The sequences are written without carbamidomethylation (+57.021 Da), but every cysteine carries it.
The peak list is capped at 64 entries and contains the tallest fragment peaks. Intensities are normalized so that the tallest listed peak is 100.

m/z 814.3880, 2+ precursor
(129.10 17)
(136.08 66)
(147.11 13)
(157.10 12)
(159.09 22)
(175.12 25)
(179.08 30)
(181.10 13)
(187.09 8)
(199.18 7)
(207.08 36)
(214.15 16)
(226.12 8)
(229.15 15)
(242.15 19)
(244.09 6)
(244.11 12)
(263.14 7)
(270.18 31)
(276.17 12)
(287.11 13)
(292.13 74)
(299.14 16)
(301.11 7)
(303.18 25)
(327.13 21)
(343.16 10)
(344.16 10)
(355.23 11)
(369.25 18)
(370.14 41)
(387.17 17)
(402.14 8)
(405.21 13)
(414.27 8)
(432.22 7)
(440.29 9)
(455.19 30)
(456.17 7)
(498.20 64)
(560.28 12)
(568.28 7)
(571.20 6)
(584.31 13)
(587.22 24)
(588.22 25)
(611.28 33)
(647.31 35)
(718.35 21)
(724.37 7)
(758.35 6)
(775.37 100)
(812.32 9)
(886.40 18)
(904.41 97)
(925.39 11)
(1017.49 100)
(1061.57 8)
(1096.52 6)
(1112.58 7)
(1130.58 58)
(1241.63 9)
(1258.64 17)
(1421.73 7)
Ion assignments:
ion	m/z
y1 +R	175.12
y2 +Q	303.18
y3 +E	432.22
y4 +Q	560.28
y5 +S	647.31
y6 +A	718.35
y7 +G	775.37
y8 +E	904.41
y9 +L	1017.49
y10 +L	1130.58
y11 +Q	1258.64
b1 +(+43.01)-Y	207.08
b2 +Y	370.14
b3 +Q	498.20
b4 +L	611.28
b5 +L	724.37
y7-NH3	758.35
y8-H2O	886.40
a1	179.08
int(QL-CO)	214.15
int(QL)	242.15
int(YQ)	292.13
int(QLL)	355.23
int(YQL)	405.21
imm(Y)	136.08
Peptide candidates: {"(+43.01)-YYQLLEGASQEQR": 0.99}
Modifications: carbamylation on the N-terminus
Molecular formula: C70H106N20O25
Theoretical neutral mass: 1626.7638 Da
Precursor mass error: -1.4 ppm
Intensity explained: 66%
From protein: Unconventional myosin-If (MYO1F, O00160)
Position in protein: 210-222
Organism: Homo sapiens
Measured neutral mass: 1626.761 Da

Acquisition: Species of origin: Homo sapiens. Sample conditions: clinical group: histologically normal; time: adult; material: monocytes; extract: basic reversed-phase peptide fractionation; method: basic reversed-phase fractionation, LTQ Orbitrap Elite; fraction: 10. Ion dissociation was performed by HCD.